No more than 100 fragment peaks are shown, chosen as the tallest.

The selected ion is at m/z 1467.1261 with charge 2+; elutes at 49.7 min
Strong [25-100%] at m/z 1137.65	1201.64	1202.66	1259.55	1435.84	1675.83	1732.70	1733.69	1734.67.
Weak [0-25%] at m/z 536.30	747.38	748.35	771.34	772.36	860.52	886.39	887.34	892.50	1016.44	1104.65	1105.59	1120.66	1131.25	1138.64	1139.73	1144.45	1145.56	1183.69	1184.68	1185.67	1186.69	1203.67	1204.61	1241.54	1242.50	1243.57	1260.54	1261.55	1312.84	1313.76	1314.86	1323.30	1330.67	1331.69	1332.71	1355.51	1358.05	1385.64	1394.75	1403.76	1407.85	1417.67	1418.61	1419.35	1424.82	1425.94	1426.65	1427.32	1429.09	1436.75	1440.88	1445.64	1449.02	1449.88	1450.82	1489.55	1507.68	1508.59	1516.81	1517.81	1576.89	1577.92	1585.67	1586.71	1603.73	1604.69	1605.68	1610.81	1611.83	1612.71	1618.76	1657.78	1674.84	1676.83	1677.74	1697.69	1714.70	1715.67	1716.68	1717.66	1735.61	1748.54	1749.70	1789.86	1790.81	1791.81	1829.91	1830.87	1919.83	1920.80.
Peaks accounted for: y4+ (536.30), y6+ (747.38), y7+ (860.52), y9+ (1104.65), y10+ (1201.64), y11+ (1330.67), y12+ (1516.81), y14+ (1674.84), y15+ (1789.86), b6+ (771.34), b7+ (886.39), b9+ (1144.45), b10+ (1259.55), b12+ (1417.67), b13+ (1603.73), b14+ (1732.70), y10-H2O+ (1183.69), y10-NH3+ (1184.68), y14-NH3+ (1657.78), b10-H2O+ (1241.54), b10-NH3+ (1242.50), b13-H2O+ (1585.67), b13-NH3+ (1586.71), b14-H2O+ (1714.70), b14-NH3+ (1715.67), y6+ 13C (748.35), b7+ 13C (887.34), y9+ 13C (1105.59), y10+ 13C (1202.66), b10-NH3+ 13C (1243.57), b10+ 13C (1260.54), b12+ 13C (1418.61), b14-NH3+ 13C (1716.68)
Leading candidate: KPEDWDDEEDGTWEPPM[Oxidation]IPNPEYK (almost certain)
Chemical formula: C130H181N29O47S
Calculated monoisotopic mass: 2932.2385 Da
Precursor error: -0.3 ppm
Explained intensity: 43%
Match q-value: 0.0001
Measured neutral mass: 2932.238 Da
Stretches of unproven order: K1-D6, G11-T12, P16-M17, P19-N20, P21-K24

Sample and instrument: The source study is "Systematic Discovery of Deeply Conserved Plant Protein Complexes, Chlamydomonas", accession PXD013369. The analysed material came from Chlamydomonas reinhardtii. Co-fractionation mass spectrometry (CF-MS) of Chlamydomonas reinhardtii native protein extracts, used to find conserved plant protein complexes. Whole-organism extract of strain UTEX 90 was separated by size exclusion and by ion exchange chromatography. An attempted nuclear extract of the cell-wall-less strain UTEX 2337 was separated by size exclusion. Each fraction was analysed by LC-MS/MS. Recorded for this sample: run type: fraction series; material: whole cells; fraction: 50. Digestion was done with trypsin. Fragmentation used: CID. Fragment tolerance: 0.5 m/z.